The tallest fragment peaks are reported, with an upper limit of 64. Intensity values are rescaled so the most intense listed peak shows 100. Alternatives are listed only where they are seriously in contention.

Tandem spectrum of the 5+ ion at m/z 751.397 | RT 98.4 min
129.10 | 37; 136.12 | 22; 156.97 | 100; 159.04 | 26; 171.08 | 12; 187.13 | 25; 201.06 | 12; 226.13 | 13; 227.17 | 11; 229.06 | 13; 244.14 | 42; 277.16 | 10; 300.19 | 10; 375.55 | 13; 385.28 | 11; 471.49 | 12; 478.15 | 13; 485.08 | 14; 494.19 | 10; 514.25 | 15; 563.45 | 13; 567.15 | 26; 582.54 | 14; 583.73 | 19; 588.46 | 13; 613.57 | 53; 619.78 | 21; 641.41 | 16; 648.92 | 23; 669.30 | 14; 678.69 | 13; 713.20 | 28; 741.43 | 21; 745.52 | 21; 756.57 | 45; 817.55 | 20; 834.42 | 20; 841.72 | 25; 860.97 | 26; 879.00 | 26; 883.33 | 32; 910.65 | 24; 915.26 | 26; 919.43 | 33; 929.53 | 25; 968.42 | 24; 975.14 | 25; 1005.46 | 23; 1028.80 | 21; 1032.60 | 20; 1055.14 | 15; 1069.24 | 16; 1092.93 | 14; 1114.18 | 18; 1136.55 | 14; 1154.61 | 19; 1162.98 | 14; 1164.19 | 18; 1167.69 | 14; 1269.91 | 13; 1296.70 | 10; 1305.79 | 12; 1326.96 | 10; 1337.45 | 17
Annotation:
- y1-H2O, 156.97
- b2-H2O, 171.08
- b3-NH3, 300.19
- y10++, 563.45
- a7, 641.41
- b7, 669.30
- y13++, 713.20
- y14++, 756.57
- y7-H2O or b16++, 834.42
- y16++, 841.72
- y17++, 915.26
- y27+++, 1005.46
- y31+++, 1114.18
- b12, 1167.69
- b25-H2O++, 1305.79
Top candidate: STQPGVVASQVLDLRDEEFAVSSVLASDVIHATRR
Probability correct: 90%
PTMs: none | Chemical formula: C161H266N48O55 | Source protein: Serine/threonine-protein kinase MRCK beta (Cdc42bpb, Q7TT50) | Position in protein: 1137-1171 | Species: Mus musculus | Measured neutral mass: 3751.949 Da | Order taken from the database: S1-P4, G5-V7, S9-L12, D13-E18, A20-V21, S23-L25, A26-R35

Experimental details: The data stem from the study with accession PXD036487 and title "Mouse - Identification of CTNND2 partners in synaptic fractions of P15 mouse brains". Origin (species): Mus musculus. Conditions of this sample: strain: Swiss; material: brain synaptic membrane fraction; time: postnatal day 15. Proteins were subjected to digestion with trypsin. Fragmentation: HCD; instrument: Orbitrap Fusion. Expect fragment mass errors of up to 0.5 m/z.